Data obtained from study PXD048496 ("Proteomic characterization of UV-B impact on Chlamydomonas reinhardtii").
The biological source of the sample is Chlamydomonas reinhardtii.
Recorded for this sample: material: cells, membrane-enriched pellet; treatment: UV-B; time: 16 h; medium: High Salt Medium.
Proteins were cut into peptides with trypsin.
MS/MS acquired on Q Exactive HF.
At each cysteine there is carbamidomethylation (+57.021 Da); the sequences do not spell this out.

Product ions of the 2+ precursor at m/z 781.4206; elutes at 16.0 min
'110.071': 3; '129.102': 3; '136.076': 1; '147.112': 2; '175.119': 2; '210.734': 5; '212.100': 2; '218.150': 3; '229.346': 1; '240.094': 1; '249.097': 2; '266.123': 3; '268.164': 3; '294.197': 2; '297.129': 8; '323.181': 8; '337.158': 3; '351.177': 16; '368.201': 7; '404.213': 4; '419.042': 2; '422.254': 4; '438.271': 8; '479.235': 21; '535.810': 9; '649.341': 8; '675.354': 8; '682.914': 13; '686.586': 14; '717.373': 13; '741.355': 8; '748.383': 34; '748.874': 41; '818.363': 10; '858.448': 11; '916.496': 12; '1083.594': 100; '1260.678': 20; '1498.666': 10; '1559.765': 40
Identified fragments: {"110.07": "imm(H)", "129.10": "y1-H2O", "147.11": "y1", "218.15": "y2", "268.16": "internal PVA", "323.18": "a4", "337.16": "internal AHQ", "351.18": "b4", "404.21": "y4", "438.27": "internal PVAVA", "479.24": "b5", "675.35": "b7", "717.37": "y7", "916.50": "b10", "1083.59": "y11"}
Ranking:
* AAAHQPVAVAIEADAK (0.99)
PTMs: none
Monoisotopic mass: 1560.8260 Da
Precursor mass error: +0.4 ppm
Explained intensity: 44%
Source protein: Uncharacterized protein (CHLRE_09g407700v5, A0A2K3DFE4)
Location: 259-274
Species: Chlamydomonas reinhardtii
Measured neutral mass: 1560.827 Da
Order not shown by the fragments: A1-H4, P6-V7, A8-V9, I11-E12, A13-D14